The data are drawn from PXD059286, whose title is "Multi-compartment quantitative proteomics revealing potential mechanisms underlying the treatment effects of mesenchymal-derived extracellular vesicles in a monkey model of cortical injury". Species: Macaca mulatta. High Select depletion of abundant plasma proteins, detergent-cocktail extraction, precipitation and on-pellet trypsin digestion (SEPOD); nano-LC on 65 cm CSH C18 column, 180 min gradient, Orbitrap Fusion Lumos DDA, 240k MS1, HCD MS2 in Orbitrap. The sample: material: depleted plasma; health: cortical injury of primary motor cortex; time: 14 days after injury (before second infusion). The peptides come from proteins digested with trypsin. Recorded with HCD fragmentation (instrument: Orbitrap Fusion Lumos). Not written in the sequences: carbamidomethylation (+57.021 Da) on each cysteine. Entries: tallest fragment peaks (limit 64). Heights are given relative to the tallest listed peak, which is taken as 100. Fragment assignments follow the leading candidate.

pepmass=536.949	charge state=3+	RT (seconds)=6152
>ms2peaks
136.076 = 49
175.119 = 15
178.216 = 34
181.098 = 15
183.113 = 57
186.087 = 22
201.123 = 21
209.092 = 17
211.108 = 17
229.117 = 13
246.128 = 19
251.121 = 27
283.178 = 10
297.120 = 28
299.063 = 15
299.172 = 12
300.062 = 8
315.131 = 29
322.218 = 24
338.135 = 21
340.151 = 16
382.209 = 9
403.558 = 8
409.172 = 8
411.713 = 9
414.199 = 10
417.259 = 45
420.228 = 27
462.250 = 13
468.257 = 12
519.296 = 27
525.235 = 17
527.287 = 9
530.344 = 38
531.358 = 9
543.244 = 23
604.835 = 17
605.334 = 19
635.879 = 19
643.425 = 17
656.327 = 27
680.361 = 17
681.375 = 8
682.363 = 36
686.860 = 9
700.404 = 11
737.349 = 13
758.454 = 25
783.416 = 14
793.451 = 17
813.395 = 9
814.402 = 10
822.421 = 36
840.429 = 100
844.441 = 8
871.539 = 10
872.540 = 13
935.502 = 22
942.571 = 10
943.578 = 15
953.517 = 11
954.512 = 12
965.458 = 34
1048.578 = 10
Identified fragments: 136.076 -> Imm-Y | 201.123 -> a2 | 211.108 -> b2-H2O | 229.117 -> b2 | 297.120 -> int(EGQ-H2O) | 299.172 -> int(GQI) | 315.131 -> int(EGQ) | 340.151 -> b3-H2O | 411.713 -> y7-H2O^2 | 414.199 -> int(VEGQ) | 420.228 -> y3 | 468.257 -> y8-H2O^2 | 519.296 -> y4 | 525.235 -> b5-H2O | 543.244 -> b5 | 656.327 -> b6 | 682.363 -> y5 | 783.416 -> y6 | 822.421 -> y7-H2O | 840.429 -> y7 | 935.502 -> y8-H2O | 953.517 -> y8 | 1048.578 -> y9-H2O
Peptide candidates: {"EVEGQILGTYVCIK": "high, 99%"}
Modified residues: only the fixed ones; Elemental formula: C71H117N17O23S; Monoisotopic mass: 1607.8229 Da; Intensity explained: 44%; Bond coverage: 8 of 13; Stretches of unproven order: E1-V2, E3-Q5, C12-K14